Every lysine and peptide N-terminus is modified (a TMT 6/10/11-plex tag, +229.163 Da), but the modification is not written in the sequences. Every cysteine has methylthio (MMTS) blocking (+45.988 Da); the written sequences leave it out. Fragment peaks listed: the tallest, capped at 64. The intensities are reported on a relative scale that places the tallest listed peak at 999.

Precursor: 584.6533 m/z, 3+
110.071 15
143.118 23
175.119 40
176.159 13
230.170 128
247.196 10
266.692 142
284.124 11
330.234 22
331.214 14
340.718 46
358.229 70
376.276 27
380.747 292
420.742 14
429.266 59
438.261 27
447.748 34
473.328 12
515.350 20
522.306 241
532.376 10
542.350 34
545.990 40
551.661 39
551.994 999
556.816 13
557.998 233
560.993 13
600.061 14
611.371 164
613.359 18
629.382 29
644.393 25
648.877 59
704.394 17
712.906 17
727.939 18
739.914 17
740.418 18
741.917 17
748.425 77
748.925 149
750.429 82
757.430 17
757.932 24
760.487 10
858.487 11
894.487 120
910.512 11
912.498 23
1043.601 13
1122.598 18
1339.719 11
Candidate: QALS(ph)PADVEKR (prob. 99%)
Modifications: phosphorylation on S4; Theoretical neutral mass: 1750.9384 Da; Precursor error: -0.2 ppm; Explained intensity: 71%; Backbone bonds with an ion: 9 of 10; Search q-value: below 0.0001; Protein: Homeobox protein MOX-2 (Meox2, P32443); Protein positions: 151-161; Measured neutral mass: 1750.938 Da; Residues the ladder does not order: P5-A6
Annotated peaks: 175.119 (y1); 230.170 (intact tag); 266.692 (y2++); 284.124 (int. PAD); 330.234 (a1); 331.214 (y3++); 358.229 (b1); 380.747 (y4++); 429.266 (b2); 438.261 (y5++); 515.350 (y2-NH3); 522.306 (y7++); 532.376 (y2); 542.350 (b3); 551.994 (precursor-H3PO4+++); 556.816 (y8-H3PO4++); 611.371 (b4-H3PO4); 613.359 (y9-H3PO4++); 644.393 (y3-NH3); 648.877 (y10-H3PO4++); 760.487 (y4); 858.487 (y5-NH3); 894.487 (b7-H3PO4); 1043.601 (y7); 1122.598 (b9-H3PO4)

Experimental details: The sample was prepared from Mus musculus. Sample conditions: strain: C57BL/6J; material: quadriceps muscle; extract: TiO2 phosphopeptide enrichment (acetyl-lysine flow-through); sex: male; mixed groups: young, aged, aged + Corylin, pooled reference. enzyme=trypsin. Instrument used: Orbitrap Fusion Lumos.